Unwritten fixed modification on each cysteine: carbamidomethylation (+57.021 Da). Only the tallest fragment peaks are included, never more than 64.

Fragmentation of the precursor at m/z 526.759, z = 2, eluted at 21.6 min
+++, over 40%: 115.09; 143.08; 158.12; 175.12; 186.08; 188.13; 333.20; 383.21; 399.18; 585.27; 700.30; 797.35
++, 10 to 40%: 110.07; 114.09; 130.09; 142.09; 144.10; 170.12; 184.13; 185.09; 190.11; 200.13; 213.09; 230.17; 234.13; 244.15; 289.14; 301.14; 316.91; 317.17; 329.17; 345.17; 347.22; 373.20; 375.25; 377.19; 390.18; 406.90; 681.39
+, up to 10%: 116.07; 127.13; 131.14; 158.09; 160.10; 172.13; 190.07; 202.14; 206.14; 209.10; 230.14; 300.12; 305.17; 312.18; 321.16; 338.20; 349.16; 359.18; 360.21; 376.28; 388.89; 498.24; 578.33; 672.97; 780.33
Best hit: (carb)-VIPDSDAHR (very strong, 99%)
Calculated monoisotopic mass: 1051.5047 Da
Backbone bonds with an ion: 8 of 8
Protein: PDZ domain-containing protein 11 (PDZD11, Q5EBL8)
Organism: Homo sapiens
Order taken from the database: none
Identified fragments: b1 (143.08) | y7 (797.35) | a1 (115.09) | y5 (585.27) | y1 (175.12) | y3 (383.21) | y6 (700.30) | y7^2 (399.18) | int PD (213.09) | int PD-CO (185.09) | immonium H (110.07) | y7-H2O^2 (390.18) | y2 (312.18) | y1-NH3 (158.09) | int AH (209.10) | int PDS (300.12) | y4 (498.24) | y7-NH3 (780.33)

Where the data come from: The origin of the sample is Homo sapiens. Conditions of this sample: strain: U1810; material: lung cancer cell line cells; time: 32 h after transfection; method: TMT-10plex, HiRIEF, Q Exactive. Proteolysis was carried out with trypsin. Fragmentation by HCD.